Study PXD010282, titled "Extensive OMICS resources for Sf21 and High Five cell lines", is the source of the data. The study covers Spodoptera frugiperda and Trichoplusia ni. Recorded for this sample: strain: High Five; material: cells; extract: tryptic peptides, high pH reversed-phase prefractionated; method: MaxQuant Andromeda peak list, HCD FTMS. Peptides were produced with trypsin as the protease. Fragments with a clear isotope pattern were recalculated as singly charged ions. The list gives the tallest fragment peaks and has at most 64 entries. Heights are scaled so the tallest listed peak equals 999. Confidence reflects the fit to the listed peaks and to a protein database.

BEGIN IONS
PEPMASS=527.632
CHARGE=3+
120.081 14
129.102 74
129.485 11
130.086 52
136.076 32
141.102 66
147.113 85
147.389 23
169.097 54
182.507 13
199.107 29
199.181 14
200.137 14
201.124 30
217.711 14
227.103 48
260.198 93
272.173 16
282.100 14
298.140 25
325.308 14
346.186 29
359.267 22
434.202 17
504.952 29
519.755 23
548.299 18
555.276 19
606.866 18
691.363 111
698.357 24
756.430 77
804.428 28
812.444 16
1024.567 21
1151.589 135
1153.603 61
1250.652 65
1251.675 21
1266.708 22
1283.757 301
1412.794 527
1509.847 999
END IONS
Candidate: APEAC[Carbamidomethyl]EVRPVLVLK - high
Intensity explained: 73%
Cleavages seen: 8 of 13
From protein: Leukocyte receptor cluster member 8 homolog (LOC113495723, A0A7E5VQ66)
Protein's organism: Trichoplusia ni
Neutral mass: 1579.874 Da
Residues the ladder does not order: C5-V10
Interpreted peaks: y1-H2O (129.102); y1-NH3 (130.086); a2 (141.102); y1 (147.113); b2 (169.097); internal PE-CO (199.107); internal PE (227.103); y2 (260.198); b3 (298.140); y3 (359.267); b10++ (555.276); y10++ (606.866); y11 (1283.757); y12 (1412.794); y13 (1509.847)